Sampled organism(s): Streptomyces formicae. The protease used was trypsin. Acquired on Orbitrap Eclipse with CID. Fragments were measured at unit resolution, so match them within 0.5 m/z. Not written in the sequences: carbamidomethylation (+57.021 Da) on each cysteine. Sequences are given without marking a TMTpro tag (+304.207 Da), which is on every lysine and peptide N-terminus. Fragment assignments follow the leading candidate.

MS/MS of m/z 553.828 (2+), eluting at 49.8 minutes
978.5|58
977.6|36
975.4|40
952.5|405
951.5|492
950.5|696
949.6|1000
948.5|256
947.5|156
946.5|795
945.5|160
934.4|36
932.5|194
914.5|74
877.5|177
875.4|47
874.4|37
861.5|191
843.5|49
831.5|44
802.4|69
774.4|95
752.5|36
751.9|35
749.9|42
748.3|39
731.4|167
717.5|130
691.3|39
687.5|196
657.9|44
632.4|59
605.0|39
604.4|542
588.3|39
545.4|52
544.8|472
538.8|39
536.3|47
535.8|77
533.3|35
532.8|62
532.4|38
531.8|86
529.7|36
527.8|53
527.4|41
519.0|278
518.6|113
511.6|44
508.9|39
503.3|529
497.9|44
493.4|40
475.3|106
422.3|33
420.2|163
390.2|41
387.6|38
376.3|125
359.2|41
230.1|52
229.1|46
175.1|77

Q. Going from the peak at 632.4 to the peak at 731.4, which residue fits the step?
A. The residue matching the gap of 99.0 is valine (V), residue mass 99.1.

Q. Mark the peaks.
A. {"175.1": "y(1)+ +R", "390.2": "y(4)+ +GSA", "503.3": "y(5)+ +L", "632.4": "y(6)+ +E", "731.4": "y(7)+ +V", "376.3": "b(1)+ +A", "475.3": "b(2)+ +V", "604.4": "b(3)+ +E", "717.5": "b(4)+ +L", "774.4": "b(5)+ +G", "861.5": "b(6)+ +S", "932.5": "b(7)+ +A", "229.1": "y(2)-NH3+", "843.5": "b(6)-H2O+", "914.5": "b(7)-H2O+", "544.8": "p-H2O++"}

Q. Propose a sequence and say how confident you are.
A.
  AVELGSAR	confident, 99%

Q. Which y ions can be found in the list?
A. y1, y4, y5, y6 and y7.

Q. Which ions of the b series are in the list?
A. b1, b2, b3, b4, b5, b6 and b7.

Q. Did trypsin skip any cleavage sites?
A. No missed cleavages.